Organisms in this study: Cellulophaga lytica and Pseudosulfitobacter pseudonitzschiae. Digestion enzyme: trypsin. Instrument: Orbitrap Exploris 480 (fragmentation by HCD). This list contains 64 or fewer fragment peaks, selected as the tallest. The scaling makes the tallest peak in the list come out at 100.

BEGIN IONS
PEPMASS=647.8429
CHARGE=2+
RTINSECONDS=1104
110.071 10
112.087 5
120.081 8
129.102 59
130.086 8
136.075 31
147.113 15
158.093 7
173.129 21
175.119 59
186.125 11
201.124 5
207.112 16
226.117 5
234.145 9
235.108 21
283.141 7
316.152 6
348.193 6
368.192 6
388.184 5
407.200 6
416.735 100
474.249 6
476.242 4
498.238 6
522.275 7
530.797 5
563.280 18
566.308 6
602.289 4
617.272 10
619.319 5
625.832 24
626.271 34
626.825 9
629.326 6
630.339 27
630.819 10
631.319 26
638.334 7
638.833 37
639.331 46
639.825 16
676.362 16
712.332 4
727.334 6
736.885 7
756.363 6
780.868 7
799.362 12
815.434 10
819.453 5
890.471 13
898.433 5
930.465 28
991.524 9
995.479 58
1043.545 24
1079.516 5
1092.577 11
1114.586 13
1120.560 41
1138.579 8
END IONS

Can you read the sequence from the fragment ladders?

The precursor is at m/z 647.8429, its charge is 2+, and its neutral mass is 1293.671 Da.

The y series is read from the C-terminus and starts from water plus a proton (19.018):
y1 175.119: +156.101 = R
y 476.242: +301.123 = a gap that may be D + W (this step gives no order)
y 563.280: +87.038 = S
y 676.362: +113.082 = L/I
From the final y ion to the whole peptide (MH+): 618.32 = an unresolved gap

Take a proton (1.007) as the start and read the b series from the N-terminus:
b2 235.108: +234.101 = a gap that may be A + Y, or F + S, or H + P (this step gives no order)
b3 348.193: +113.085 = L/I
b5 619.319: +271.126 = a gap that may be D + R (this step gives no order)
b 890.471: +271.152 = an unresolved gap
b 991.524: +101.053 = T
b 1120.560: +129.036 = E
How far from the last b ion to MH+ minus water? 156.11 = R

The complement of y 476.242 lies 71.03 from b 890.471: A

Sequence with mass gaps: [234.101 Da]L[271.126 Da]LSATER. L is written for L/I.

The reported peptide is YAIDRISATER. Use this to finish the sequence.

Gap 234.101 -> YA (234.100)
Gap 271.126 -> DR (271.128)
Whole peptide: calculated 1293.668 Da, measured 1293.671.

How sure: secure, 99%
Fragment annotation: 112.087: immonium R-NH3 | 136.075: immonium Y | 158.093: y1-NH3 | 173.129: int IS-CO | 175.119: y1 | 201.124: int IS | 207.112: a2 | 235.108: b2 | 348.193: b3 | 388.184: y3-NH3 | 416.735: y7(2+) | 474.249: y8(2+) | 476.242: y4 | 522.275: y9-NH3(2+) | 530.797: y9(2+) | 563.280: y5 | 566.308: y10(2+) | 602.289: b5-NH3 | 619.319: b5 | 638.833: p-H2O(2+) | 639.331: p-NH3(2+) | 676.362: y6 | 815.434: y7-NH3 | 890.471: b8 | 930.465: y8-NH3 | 991.524: b9 | 1043.545: y9-NH3 | 1114.586: y10-NH3 | 1120.560: b10